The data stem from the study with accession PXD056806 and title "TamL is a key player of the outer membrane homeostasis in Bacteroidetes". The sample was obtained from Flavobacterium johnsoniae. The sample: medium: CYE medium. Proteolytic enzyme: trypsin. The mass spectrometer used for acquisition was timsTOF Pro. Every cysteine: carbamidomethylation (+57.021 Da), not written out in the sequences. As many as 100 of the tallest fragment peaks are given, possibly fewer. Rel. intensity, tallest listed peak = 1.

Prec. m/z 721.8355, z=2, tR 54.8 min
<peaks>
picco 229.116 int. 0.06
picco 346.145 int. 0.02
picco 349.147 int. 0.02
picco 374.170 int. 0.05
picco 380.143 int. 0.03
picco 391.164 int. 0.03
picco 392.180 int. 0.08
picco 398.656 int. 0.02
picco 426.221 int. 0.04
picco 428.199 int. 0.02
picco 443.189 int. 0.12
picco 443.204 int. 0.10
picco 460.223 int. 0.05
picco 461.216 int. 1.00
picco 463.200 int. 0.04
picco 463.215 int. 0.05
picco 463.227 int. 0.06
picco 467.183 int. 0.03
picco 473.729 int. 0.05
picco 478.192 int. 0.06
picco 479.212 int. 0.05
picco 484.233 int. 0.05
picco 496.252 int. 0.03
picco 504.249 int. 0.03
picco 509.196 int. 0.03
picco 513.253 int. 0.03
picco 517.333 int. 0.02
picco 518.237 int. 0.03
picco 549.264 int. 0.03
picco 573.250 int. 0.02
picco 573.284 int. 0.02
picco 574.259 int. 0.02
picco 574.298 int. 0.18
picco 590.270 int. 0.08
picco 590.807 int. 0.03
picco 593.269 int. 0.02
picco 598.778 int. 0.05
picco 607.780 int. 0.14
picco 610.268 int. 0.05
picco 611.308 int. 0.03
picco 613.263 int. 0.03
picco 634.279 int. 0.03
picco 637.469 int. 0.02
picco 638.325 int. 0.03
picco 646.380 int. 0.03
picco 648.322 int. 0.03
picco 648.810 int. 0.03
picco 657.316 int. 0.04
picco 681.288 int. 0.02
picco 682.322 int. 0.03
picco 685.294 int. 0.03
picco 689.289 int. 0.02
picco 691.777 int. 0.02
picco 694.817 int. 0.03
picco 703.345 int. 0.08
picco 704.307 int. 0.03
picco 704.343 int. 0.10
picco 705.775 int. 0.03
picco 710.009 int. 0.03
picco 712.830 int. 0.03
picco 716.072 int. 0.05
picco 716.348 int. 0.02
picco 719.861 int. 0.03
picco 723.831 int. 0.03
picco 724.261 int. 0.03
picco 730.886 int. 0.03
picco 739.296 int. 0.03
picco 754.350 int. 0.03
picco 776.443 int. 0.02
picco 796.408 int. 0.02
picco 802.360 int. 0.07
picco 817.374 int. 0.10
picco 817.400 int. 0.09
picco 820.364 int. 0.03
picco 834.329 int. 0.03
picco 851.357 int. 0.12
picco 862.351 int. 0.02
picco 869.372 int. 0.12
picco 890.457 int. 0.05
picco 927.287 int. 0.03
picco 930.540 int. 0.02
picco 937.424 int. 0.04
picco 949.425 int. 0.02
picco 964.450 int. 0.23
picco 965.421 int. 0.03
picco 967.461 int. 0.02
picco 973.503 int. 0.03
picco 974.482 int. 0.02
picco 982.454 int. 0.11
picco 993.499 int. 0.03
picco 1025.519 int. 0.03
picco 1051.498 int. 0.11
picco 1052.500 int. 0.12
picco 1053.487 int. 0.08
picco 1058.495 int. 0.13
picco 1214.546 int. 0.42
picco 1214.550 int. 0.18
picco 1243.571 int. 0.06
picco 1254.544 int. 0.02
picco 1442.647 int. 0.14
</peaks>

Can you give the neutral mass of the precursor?
1441.656 Da, calculated as (m/z − 1.00728) × 2.

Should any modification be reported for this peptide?
No modification to report.

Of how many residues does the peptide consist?
Residue count: 12.

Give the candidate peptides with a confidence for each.
1. EVYSFNEIPGCK, 99%

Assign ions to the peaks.
229.116 -> b2, 374.170 -> b3-H2O, 391.164 -> int FNE, 392.180 -> b3, 428.199 -> int IPGC, 443.204 -> y4-H2O, 461.216 -> y4, 473.729 -> y8-H2O 2+, 478.192 -> int SFNE, 479.212 -> b4, 504.249 -> int FNEI, 574.298 -> y5, 598.778 -> y10-H2O 2+, 607.780 -> y10 2+, 648.810 -> y11-NH3 2+, 657.316 -> y11 2+, 703.345 -> y6, 712.830 -> parent-H2O 2+, 817.400 -> y7, 851.357 -> b7-H2O, 869.372 -> b7, 964.450 -> y8, 965.421 -> b8-NH3, 982.454 -> b8, 1051.498 -> y9, 1052.500 -> y9 13C, 1214.550 -> y10

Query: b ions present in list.
b2, b3, b4, b7 and b8.

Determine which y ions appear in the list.
y4, y5, y6, y7, y8, y9, y10 and y11.

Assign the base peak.
Ion y4 is the peak at m/z 461.216: the last 4 residues (PGCK), charge 1+.

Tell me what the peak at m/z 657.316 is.
Ion y11 2+ is the peak at m/z 657.316: the last 11 residues (VYSFNEIPGCK), charge 2+.